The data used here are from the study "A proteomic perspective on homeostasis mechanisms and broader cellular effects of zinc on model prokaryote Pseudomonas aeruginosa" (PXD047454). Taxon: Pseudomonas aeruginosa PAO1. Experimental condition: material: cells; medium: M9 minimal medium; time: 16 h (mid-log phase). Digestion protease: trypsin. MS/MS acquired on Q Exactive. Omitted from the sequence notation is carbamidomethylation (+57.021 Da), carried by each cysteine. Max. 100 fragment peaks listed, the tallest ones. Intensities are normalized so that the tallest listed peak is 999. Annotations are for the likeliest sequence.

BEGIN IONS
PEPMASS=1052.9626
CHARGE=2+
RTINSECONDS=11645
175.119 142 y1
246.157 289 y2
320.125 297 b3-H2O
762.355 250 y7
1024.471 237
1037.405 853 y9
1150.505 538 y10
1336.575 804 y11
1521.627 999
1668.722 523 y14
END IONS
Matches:
1. YSSVFGQWLCDMAAQDAR, fairly high
Modified residues: only the fixed ones
Chemical formula: C91H133N25O29S2
Precursor error: -1.7 ppm
Bond coverage: 7 of 17
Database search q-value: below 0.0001
Neutral mass: 2103.911 Da
Stretches of unproven order: Y1-V4, F5-Q7, C10-D11, M12-D16